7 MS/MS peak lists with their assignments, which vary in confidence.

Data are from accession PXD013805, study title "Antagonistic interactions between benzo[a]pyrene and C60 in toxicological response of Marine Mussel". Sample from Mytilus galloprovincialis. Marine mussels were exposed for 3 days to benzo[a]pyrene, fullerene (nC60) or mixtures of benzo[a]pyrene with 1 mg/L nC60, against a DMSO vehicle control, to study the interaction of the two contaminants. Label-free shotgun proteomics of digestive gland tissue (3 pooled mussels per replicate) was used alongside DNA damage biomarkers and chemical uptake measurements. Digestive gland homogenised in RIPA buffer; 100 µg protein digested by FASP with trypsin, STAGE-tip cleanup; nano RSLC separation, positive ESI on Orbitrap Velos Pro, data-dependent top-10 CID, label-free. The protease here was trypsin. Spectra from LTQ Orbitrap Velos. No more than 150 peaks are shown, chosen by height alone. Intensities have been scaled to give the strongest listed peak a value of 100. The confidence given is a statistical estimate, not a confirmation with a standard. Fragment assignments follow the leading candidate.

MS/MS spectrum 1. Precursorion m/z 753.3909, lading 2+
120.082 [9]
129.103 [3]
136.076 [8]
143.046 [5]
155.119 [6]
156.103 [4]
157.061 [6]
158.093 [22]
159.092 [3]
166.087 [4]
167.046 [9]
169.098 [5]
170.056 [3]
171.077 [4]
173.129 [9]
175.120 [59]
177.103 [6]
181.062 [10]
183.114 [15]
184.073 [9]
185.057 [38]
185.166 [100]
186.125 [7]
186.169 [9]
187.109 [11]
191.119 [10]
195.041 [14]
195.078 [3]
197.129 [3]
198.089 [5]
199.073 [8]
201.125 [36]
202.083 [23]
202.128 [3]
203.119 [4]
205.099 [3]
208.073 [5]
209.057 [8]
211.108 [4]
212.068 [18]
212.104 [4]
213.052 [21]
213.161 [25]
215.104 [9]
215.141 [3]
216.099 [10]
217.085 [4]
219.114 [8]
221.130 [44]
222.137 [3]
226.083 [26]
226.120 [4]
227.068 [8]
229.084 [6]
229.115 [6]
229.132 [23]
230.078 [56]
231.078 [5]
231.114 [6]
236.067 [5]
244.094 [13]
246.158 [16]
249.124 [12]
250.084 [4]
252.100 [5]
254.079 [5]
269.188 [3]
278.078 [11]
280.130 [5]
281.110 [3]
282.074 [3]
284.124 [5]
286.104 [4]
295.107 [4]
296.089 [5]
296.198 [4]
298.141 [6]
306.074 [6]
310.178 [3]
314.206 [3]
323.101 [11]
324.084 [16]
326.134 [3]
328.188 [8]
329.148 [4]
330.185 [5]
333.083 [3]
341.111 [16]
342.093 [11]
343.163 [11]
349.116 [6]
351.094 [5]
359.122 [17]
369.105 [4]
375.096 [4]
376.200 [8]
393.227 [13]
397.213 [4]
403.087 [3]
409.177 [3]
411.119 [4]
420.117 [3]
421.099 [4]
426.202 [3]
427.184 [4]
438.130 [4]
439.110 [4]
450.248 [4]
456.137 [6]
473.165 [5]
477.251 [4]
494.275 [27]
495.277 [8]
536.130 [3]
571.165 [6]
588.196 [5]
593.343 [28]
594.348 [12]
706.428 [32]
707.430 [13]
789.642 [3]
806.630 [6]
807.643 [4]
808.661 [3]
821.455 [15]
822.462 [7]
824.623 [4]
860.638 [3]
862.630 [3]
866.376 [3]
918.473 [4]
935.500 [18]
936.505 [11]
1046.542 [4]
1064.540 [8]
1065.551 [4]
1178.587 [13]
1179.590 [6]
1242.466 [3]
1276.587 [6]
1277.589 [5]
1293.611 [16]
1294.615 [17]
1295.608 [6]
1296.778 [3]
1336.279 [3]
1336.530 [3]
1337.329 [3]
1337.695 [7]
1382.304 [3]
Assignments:
* 175.120 = y1 +R
* 246.158 = y2 +A
* 393.227 = y3 +F
* 494.275 = y4 +T
* 593.343 = y5 +V
* 706.428 = y6 +I
* 821.455 = y7 +D
* 935.500 = y8 +N
* 1064.540 = y9 +E
* 1178.587 = y10 +N
* 1293.611 = y11 +D
* 213.161 = b2 +LV
* 328.188 = b3 +D
* 158.093 = y1-NH3
* 229.132 = y2-NH3
* 376.200 = y3-NH3
* 477.251 = y4-NH3
* 918.473 = y8-NH3
* 1046.542 = y9-H2O
* 1276.587 = y11-NH3
* 310.178 = b3-H2O
* 185.166 = a2
* 329.148 = internal VDN
* 341.111 = internal DNE-H2O
* 343.163 = internal NDI
* 359.122 = internal DNE
* 473.165 = internal DNEN
* 120.082 = immonium F
* 186.169 = a2 isotope
* 495.277 = y4 isotope
* 594.348 = y5 isotope
* 707.430 = y6 isotope
* 822.462 = y7 isotope
* 936.505 = y8 isotope
* 1065.551 = y9 isotope
* 1179.590 = y10 isotope
* 1277.589 = y11-NH3 isotope
* 1294.615 = y11 isotope
* 1295.608 = y11 2nd isotope
Best hit: LVDNENDIVTFAR
Match probability: 99%
Cleavages seen: 11 of 12 | Protein: Chitinase (MGAL_10B011219, A0A8B6E560) | Neutral mass: 1504.767 Da | Stretches of unproven order: L1-V2

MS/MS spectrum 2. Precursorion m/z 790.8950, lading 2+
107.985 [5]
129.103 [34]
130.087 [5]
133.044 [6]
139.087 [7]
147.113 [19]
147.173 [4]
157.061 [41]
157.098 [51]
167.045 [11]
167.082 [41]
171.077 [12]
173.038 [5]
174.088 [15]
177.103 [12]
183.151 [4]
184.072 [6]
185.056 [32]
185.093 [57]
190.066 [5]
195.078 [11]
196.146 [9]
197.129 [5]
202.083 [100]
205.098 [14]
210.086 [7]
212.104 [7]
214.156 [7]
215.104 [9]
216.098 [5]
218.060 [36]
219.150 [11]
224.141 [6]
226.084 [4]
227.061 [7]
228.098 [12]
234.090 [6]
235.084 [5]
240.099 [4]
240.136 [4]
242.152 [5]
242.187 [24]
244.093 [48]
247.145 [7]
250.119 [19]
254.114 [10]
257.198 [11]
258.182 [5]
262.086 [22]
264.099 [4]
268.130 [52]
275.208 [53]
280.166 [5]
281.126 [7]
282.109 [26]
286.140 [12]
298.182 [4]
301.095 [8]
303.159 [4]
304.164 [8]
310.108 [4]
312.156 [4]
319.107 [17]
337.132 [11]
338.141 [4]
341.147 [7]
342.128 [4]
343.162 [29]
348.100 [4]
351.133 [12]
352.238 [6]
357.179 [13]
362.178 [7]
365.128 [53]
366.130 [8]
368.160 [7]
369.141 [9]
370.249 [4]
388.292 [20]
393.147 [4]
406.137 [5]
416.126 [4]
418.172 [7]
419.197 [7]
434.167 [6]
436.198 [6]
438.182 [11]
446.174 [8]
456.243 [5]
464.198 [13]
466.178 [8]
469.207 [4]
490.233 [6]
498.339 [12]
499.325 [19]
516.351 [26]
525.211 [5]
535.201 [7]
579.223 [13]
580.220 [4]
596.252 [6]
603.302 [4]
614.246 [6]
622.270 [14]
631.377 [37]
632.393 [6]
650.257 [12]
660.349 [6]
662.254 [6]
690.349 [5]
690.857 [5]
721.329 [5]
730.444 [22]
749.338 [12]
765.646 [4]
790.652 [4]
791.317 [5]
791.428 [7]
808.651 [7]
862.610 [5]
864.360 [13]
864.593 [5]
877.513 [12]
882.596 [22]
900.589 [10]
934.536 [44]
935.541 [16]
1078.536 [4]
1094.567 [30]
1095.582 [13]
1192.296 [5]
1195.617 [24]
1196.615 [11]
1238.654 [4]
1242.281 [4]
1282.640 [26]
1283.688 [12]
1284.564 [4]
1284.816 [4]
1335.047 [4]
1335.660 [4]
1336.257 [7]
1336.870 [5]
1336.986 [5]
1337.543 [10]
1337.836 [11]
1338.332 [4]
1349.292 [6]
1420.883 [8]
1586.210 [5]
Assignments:
* 147.113 = y1 +K
* 275.208 = y2 +K
* 388.292 = y3 +L
* 516.351 = y4 +Q
* 631.377 = y5 +D
* 730.444 = y6 +V
* 877.513 = y7 +F
* 934.536 = y8 +G
* 1094.567 = y9 +C[Carbamidomethyl]
* 1195.617 = y10 +T
* 1282.640 = y11 +S
* 690.349 = y12^2+ +P
* 202.083 = b2 +SN
* 129.103 = y1-H2O
* 130.087 = y1-NH3
* 257.198 = y2-H2O
* 258.182 = y2-NH3
* 498.339 = y4-H2O
* 499.325 = y4-NH3
* 184.072 = b2-H2O
* 185.056 = b2-NH3
* 281.126 = b3-H2O
* 282.109 = b3-NH3
* 368.160 = b4-H2O
* 369.141 = b4-NH3
* 469.207 = b5-H2O
* 174.088 = a2
* 268.130 = internal PST-H2O
* 286.140 = internal PST
* 301.095 = internal TC[Carbamidomethyl]G-H2O
* 304.164 = internal GFV
* 319.107 = internal TC[Carbamidomethyl]G
* 343.162 = internal VDQ
* 357.179 = internal DQL
* 365.128 = internal C[Carbamidomethyl]GF
* 406.137 = internal STC[Carbamidomethyl]G
* 446.174 = internal PSTC[Carbamidomethyl]
* 456.243 = internal VDQL
* 464.198 = internal C[Carbamidomethyl]GFV
* 466.178 = internal TC[Carbamidomethyl]GF
* 490.233 = internal FVDQ
* 650.257 = internal PSTC[Carbamidomethyl]GF
* 133.044 = immonium C(cam)
* 366.130 = internal C[Carbamidomethyl]GF isotope
* 690.857 = y12^2+ isotope
* 935.541 = y8 isotope
* 1196.615 = y10 isotope
Best hit: SNPSTC[Carbamidomethyl]GFVDQLKK
Match probability: 99%
Cleavages seen: 12 of 13 | Protein: Uncharacterized protein (MGAL_10B075831, A0A8B6FBQ4) | Neutral mass: 1579.775 Da | Stretches of unproven order: S1-N2

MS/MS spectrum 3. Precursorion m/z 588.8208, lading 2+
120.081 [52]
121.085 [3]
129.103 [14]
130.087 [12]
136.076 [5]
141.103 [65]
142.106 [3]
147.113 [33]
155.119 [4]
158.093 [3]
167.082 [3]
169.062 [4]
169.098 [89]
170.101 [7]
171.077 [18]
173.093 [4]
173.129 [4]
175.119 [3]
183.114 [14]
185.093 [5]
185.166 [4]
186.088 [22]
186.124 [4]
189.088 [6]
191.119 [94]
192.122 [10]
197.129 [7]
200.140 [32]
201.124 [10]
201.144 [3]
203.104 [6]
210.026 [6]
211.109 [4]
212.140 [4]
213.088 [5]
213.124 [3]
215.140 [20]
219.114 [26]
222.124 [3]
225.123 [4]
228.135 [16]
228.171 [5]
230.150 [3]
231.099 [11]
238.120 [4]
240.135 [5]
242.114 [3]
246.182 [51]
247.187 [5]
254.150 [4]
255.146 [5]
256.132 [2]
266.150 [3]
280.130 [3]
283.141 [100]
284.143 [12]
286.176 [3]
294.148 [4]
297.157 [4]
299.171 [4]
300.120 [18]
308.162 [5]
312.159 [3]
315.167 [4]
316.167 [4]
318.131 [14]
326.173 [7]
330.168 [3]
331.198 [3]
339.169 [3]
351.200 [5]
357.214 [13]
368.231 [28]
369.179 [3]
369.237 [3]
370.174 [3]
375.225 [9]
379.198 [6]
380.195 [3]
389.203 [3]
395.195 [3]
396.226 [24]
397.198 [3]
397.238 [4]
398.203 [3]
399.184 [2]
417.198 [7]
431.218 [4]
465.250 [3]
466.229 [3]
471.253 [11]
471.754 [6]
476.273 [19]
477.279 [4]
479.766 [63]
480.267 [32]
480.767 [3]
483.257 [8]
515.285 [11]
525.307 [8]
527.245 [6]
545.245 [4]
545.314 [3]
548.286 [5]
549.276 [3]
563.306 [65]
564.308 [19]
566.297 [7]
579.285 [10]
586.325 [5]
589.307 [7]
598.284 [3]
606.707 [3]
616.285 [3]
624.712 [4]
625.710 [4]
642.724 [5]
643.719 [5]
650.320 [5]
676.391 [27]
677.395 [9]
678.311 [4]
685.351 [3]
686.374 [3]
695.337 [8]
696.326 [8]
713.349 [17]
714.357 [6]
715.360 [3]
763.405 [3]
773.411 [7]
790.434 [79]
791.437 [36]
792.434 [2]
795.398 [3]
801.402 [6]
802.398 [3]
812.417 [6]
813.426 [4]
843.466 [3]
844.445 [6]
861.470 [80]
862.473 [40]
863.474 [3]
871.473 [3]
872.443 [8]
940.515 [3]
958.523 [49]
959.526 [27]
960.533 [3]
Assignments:
* 147.113 = y1 +K
* 246.182 = y2 +V
* 375.225 = y3 +E
* 476.273 = y4 +T
* 563.306 = y5 +S
* 676.391 = y6 +I
* 790.434 = y7 +N
* 861.470 = y8 +A
* 958.523 = y9 +P
* 479.766 = y9^2+
* 515.285 = y10^2+ +A
* 219.114 = b2 +FA
* 129.103 = y1-H2O
* 130.087 = y1-NH3
* 228.171 = y2-H2O
* 357.214 = y3-H2O
* 773.411 = y7-NH3
* 843.466 = y8-H2O
* 844.445 = y8-NH3
* 940.515 = y9-H2O
* 471.253 = y9-NH3^2+
* 191.119 = a2
* 141.103 = internal AP-CO
* 158.093 = internal AN-CO
* 169.098 = internal AP
* 171.077 = internal ST-H2O
* 173.129 = internal IS-CO
* 183.114 = internal IS-H2O
* 186.088 = internal AN
* 189.088 = internal ST
* 200.140 = internal NI-CO
* 201.124 = internal IS
* 203.104 = internal TE-CO
* 213.088 = internal TE-H2O
* 228.135 = internal NI
* 231.099 = internal TE
* 240.135 = internal APA
* 283.141 = internal PAN
* 297.157 = internal NIS-H2O
* 299.171 = internal ANI
* 300.120 = internal STE-H2O
* 312.159 = internal TEV-H2O
* 315.167 = internal NIS
* 318.131 = internal STE
* 330.168 = internal TEV
* 396.226 = internal PANI
* 417.198 = internal STEV
* 431.218 = internal ISTE
* 483.257 = internal PANIS
* 120.081 = immonium F
* 121.085 = immonium F isotope
* 142.106 = internal AP-CO isotope
* 170.101 = internal AP isotope
* 192.122 = a2 isotope
* 201.144 = internal NI-CO isotope
* 247.187 = y2 isotope
* 284.143 = internal PAN isotope
* 471.754 = y9-NH3^2+ isotope
* 477.279 = y4 isotope
* 480.267 = y9^2+ isotope
* 480.767 = y9^2+ 2nd isotope
* 564.308 = y5 isotope
* 677.395 = y6 isotope
* 791.437 = y7 isotope
* 792.434 = y7 2nd isotope
* 862.473 = y8 isotope
* 863.474 = y8 2nd isotope
* 959.526 = y9 isotope
* 960.533 = y9 2nd isotope
Best hit: FAPANISTEVK
Match probability: 99%
Cleavages seen: 10 of 10 | Protein: Elongation factor 1-alpha (EF1-alpha, Q6BD10) | Neutral mass: 1175.627 Da | Stretches of unproven order: none

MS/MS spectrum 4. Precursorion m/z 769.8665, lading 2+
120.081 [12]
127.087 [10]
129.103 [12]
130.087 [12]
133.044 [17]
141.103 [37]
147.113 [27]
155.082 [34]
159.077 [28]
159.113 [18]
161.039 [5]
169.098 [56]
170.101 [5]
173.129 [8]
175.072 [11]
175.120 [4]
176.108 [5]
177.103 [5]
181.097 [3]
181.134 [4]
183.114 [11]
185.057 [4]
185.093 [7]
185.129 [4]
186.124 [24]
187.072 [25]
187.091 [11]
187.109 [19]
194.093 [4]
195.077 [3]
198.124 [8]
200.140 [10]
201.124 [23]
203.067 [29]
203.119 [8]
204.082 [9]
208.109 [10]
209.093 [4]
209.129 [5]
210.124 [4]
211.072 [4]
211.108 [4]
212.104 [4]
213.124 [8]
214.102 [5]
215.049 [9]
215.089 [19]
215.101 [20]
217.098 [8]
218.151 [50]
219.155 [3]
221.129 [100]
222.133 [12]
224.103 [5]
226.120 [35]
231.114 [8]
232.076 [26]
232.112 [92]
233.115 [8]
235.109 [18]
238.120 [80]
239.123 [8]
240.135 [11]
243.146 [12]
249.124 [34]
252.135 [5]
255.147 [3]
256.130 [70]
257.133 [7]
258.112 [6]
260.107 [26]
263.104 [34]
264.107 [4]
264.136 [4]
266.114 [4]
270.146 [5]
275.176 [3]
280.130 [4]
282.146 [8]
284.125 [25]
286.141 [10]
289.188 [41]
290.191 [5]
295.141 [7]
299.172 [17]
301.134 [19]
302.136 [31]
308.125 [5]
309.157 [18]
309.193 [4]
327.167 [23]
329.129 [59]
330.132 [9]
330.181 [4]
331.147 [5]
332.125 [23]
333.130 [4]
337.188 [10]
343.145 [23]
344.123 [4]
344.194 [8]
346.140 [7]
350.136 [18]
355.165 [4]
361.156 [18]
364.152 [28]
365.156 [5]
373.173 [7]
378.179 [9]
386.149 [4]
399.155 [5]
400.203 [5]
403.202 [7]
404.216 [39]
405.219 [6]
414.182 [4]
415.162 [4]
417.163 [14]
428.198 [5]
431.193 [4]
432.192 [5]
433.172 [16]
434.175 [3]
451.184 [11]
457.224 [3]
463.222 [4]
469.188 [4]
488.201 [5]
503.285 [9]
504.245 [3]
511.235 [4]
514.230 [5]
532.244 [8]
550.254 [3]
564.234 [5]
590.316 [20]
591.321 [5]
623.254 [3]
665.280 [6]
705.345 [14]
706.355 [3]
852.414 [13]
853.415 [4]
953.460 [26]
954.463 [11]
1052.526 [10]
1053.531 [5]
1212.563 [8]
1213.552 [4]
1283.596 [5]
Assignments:
* 147.113 = y1 +K
* 218.151 = y2 +A
* 289.188 = y3 +A
* 404.216 = y4 +D
* 503.285 = y5 +V
* 590.316 = y6 +S
* 705.345 = y7 +D
* 852.414 = y8 +F
* 953.460 = y9 +T
* 1052.526 = y10 +V
* 1212.563 = y11 +C[Carbamidomethyl]
* 1283.596 = y12 +A
* 159.077 = b2 +TG
* 256.130 = b3 +P
* 327.167 = b4 +A
* 129.103 = y1-H2O
* 130.087 = y1-NH3
* 200.140 = y2-H2O
* 201.124 = y2-NH3
* 238.120 = b3-H2O
* 309.157 = b4-H2O
* 469.188 = b5-H2O
* 299.172 = a4
* 226.120 = internal GPA
* 284.125 = internal DSV-H2O
* 286.141 = internal VDA
* 302.136 = internal DSV
* 329.129 = internal PAC[Carbamidomethyl]
* 331.147 = internal AC[Carbamidomethyl]V
* 332.125 = internal FDS-H2O
* 343.145 = internal C[Carbamidomethyl]VT-H2O
* 346.140 = internal TFD-H2O
* 350.136 = internal FDS
* 361.156 = internal C[Carbamidomethyl]VT
* 364.152 = internal TFD
* 373.173 = internal SVDA
* 386.149 = internal GPAC[Carbamidomethyl]
* 417.163 = internal DSVD
* 428.198 = internal PAC[Carbamidomethyl]V
* 432.192 = internal AC[Carbamidomethyl]VT
* 451.184 = internal TFDS
* 463.222 = internal VTFD
* 120.081 = immonium F
* 133.044 = immonium C(cam)
* 219.155 = y2 isotope
* 239.123 = b3-H2O isotope
* 257.133 = b3 isotope
* 290.191 = y3 isotope
* 330.132 = internal PAC[Carbamidomethyl] isotope
* 333.130 = internal FDS-H2O isotope
* 365.156 = internal TFD isotope
* 405.219 = y4 isotope
* 591.321 = y6 isotope
* 853.415 = y8 isotope
* 954.463 = y9 isotope
* 1053.531 = y10 isotope
Best hit: TGPAC[Carbamidomethyl]VTFDSVDAAK
Match probability: 75%
Neutral mass: 1537.718 Da

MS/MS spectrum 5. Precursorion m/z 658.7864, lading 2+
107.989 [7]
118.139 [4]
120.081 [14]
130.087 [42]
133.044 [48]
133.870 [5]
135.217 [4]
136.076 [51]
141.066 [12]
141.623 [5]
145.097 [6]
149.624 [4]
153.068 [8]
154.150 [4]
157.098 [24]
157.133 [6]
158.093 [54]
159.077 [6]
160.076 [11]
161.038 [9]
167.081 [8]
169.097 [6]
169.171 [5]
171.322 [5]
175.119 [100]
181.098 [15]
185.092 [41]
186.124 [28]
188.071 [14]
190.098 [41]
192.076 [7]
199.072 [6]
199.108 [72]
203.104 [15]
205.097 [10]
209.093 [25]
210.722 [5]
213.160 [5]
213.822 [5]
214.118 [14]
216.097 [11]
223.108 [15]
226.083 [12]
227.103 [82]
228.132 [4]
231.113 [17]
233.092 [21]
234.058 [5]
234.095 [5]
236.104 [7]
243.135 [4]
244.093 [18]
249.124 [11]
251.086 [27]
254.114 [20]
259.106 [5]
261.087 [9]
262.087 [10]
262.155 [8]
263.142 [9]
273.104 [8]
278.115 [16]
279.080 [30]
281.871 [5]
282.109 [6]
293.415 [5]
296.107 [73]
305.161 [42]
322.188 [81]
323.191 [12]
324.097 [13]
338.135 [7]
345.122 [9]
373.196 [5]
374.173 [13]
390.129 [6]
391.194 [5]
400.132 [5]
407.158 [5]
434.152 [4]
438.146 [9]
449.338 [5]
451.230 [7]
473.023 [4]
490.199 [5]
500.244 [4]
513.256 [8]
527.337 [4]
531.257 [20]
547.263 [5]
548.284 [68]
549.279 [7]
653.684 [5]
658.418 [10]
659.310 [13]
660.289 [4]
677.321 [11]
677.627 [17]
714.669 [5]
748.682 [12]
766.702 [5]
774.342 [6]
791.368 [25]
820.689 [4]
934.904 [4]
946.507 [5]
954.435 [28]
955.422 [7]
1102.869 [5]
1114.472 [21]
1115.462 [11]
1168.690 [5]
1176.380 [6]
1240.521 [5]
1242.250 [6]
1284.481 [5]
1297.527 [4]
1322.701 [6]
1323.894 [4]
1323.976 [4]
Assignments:
* 175.119 = y1 +R
* 322.188 = y2 +F
* 451.230 = y3 +E
* 548.284 = y4 +P
* 677.321 = y5 +E
* 791.368 = y6 +N
* 954.435 = y7 +Y
* 1114.472 = y8 +C[Carbamidomethyl]
* 203.104 = b2 +TT
* 158.093 = y1-NH3
* 305.161 = y2-NH3
* 531.257 = y4-NH3
* 774.342 = y6-NH3
* 185.092 = b2-H2O
* 345.122 = b3-H2O
* 374.173 = internal PEF
* 407.158 = internal YNE
* 438.146 = internal C[Carbamidomethyl]YN
* 120.081 = immonium F
* 133.044 = immonium C(cam)
* 136.076 = immonium Y
* 323.191 = y2 isotope
Best hit: TTC[Carbamidomethyl]YNEPEFR
Match probability: 99%
Cleavages seen: 8 of 9 | Neutral mass: 1315.558 Da | Stretches of unproven order: none

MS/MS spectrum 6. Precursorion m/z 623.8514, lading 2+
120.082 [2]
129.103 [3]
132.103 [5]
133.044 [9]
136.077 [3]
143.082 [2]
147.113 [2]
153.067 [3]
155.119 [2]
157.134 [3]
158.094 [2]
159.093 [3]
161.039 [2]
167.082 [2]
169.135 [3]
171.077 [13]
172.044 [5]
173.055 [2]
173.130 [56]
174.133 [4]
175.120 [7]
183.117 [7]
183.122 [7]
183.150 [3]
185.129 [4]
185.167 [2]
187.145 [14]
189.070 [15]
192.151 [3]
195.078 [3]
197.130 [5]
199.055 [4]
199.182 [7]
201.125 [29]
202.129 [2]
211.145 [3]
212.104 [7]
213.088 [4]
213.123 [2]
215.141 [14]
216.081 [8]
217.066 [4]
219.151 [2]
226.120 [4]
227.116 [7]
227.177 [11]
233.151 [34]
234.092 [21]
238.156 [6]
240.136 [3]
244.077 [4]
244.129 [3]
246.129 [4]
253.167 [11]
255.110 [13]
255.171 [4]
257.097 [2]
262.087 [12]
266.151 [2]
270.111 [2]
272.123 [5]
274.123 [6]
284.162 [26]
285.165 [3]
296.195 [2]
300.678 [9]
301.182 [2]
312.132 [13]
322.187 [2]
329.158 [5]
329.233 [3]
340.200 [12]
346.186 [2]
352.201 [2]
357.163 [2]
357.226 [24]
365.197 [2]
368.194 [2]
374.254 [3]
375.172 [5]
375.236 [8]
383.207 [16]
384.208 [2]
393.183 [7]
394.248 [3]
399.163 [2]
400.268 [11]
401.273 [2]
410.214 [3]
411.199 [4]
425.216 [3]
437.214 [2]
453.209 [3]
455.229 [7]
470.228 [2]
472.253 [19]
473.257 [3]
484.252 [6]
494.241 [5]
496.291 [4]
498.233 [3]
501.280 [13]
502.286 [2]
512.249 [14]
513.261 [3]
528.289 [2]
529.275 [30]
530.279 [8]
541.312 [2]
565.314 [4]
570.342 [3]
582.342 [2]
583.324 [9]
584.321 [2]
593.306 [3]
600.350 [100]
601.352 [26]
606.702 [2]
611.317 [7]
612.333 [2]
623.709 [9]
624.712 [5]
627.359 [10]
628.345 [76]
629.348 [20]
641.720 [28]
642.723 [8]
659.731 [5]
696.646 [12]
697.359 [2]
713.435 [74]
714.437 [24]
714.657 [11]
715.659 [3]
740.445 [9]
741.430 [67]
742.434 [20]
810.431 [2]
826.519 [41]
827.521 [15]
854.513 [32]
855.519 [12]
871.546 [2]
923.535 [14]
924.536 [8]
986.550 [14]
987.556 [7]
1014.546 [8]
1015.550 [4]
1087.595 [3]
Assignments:
* 132.103 = y1 +L
* 233.151 = y2 +T
* 393.183 = y3 +C[Carbamidomethyl]
* 201.125 = b2 +SL
* 357.226 = b3 +R
* 472.253 = b4 +D
* 529.275 = b5 +G
* 628.345 = b6 +V
* 741.430 = b7 +I
* 854.513 = b8 +L
* 1014.546 = b9 +C[Carbamidomethyl]
* 215.141 = y2-H2O
* 375.172 = y3-H2O
* 183.117 = b2-H2O
* 340.200 = b3-NH3
* 455.229 = b4-NH3
* 512.249 = b5-NH3
* 611.317 = b6-NH3
* 173.130 = a2
* 329.233 = a3
* 501.280 = a5
* 600.350 = a6
* 713.435 = a7
* 826.519 = a8
* 986.550 = a9
* 329.158 = internal RDG
* 133.044 = immonium C(cam)
* 174.133 = a2 isotope
* 202.129 = b2 isotope
* 473.257 = b4 isotope
* 502.286 = a5 isotope
* 530.279 = b5 isotope
* 601.352 = a6 isotope
* 629.348 = b6 isotope
* 714.437 = a7 isotope
* 742.434 = b7 isotope
* 827.521 = a8 isotope
* 855.519 = b8 isotope
* 987.556 = a9 isotope
* 1015.550 = b9 isotope
Best hit: SLRDGVILC[Carbamidomethyl]TL
Match probability: 99%
Cleavages seen: 9 of 10 | Neutral mass: 1245.688 Da | Stretches of unproven order: S1-L2

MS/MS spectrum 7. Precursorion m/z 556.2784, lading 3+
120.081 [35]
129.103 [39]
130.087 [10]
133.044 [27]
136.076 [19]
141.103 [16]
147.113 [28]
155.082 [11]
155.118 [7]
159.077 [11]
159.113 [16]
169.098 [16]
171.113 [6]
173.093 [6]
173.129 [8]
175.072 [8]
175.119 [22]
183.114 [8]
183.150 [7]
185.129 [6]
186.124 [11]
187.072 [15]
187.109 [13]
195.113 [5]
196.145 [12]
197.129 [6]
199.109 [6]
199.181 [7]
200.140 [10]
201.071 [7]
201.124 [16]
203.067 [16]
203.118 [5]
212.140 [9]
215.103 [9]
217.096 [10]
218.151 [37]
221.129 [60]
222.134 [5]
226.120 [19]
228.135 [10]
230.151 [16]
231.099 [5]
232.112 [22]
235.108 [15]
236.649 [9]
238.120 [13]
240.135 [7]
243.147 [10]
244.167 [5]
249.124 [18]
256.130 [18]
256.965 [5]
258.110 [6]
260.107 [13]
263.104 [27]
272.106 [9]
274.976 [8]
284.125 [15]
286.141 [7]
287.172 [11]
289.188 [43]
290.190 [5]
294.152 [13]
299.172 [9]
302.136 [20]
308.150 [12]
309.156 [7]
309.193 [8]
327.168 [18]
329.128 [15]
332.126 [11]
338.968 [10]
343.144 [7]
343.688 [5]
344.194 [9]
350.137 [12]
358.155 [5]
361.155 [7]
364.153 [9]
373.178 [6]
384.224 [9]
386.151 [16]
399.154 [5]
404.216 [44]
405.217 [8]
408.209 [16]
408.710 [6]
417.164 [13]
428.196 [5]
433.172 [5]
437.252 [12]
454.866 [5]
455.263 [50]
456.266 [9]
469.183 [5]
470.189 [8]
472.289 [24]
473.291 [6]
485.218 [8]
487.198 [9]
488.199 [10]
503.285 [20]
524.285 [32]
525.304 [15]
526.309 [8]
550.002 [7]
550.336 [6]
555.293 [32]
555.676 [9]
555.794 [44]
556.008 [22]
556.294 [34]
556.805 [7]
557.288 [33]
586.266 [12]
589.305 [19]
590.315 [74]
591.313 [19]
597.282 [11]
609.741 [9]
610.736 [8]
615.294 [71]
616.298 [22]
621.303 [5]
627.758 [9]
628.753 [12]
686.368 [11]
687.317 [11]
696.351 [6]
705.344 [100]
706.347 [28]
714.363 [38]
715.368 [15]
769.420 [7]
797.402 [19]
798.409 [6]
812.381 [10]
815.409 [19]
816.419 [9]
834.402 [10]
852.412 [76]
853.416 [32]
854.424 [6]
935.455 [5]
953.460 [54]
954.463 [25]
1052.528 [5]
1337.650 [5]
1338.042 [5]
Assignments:
* 147.113 = y1 +K
* 218.151 = y2 +A
* 289.188 = y3 +A
* 404.216 = y4 +D
* 503.285 = y5 +V
* 590.315 = y6 +S
* 705.344 = y7 +D
* 852.412 = y8 +F
* 953.460 = y9 +T
* 1052.528 = y10 +V
* 230.151 = b2 +KT
* 287.172 = b3 +G
* 384.224 = b4 +P
* 455.263 = b5 +A
* 228.135 = b5^2+
* 615.294 = b6 +C[Carbamidomethyl]
* 308.150 = b6^2+
* 714.363 = b7 +V
* 815.409 = b8 +T
* 408.209 = b8^2+
* 129.103 = y1-H2O
* 130.087 = y1-NH3
* 200.140 = y2-H2O
* 201.124 = y2-NH3
* 834.402 = y8-H2O
* 935.455 = y9-H2O
* 212.140 = b2-H2O
* 437.252 = b5-H2O
* 597.282 = b6-H2O
* 696.351 = b7-H2O
* 797.402 = b8-H2O
* 686.368 = a7
* 141.103 = internal PA-CO
* 155.082 = internal GP
* 159.077 = internal TG
* 159.113 = internal SV-CO
* 169.098 = internal PA
* 175.072 = internal DS-CO
* 187.072 = internal DA
* 187.109 = internal SV
* 203.067 = internal DS
* 215.103 = internal VD
* 221.129 = internal TF-CO
* 226.120 = internal GPA
* 232.112 = internal C[Carbamidomethyl]V-CO
* 235.108 = internal FD-CO
* 238.120 = internal TGP-H2O
* 249.124 = internal TF
* 256.130 = internal TGP
* 258.110 = internal DAA
* 260.107 = internal C[Carbamidomethyl]V
* 263.104 = internal FD
* 284.125 = internal DSV-H2O
* 286.141 = internal VDA
* 302.136 = internal DSV
* 327.168 = internal TGPA
* 329.128 = internal PAC[Carbamidomethyl]
* 332.126 = internal FDS-H2O
* 343.144 = internal C[Carbamidomethyl]VT-H2O
* 350.137 = internal FDS
* 361.155 = internal C[Carbamidomethyl]VT
* 364.153 = internal TFD
* 386.151 = internal GPAC[Carbamidomethyl]
* 417.164 = internal DSVD
* 428.196 = internal PAC[Carbamidomethyl]V
* 120.081 = immonium F
* 133.044 = immonium C(cam)
* 222.134 = internal TF-CO isotope
* 290.190 = y3 isotope
* 405.217 = y4 isotope
* 408.710 = b8^2+ isotope
* 456.266 = b5 isotope
* 591.313 = y6 isotope
* 616.298 = b6 isotope
* 706.347 = y7 isotope
* 715.368 = b7 isotope
* 798.409 = b8-H2O isotope
* 816.419 = b8 isotope
* 853.416 = y8 isotope
* 854.424 = y8 2nd isotope
* 954.463 = y9 isotope
Best hit: KTGPAC[Carbamidomethyl]VTFDSVDAAK
Match probability: 75%
Neutral mass: 1665.813 Da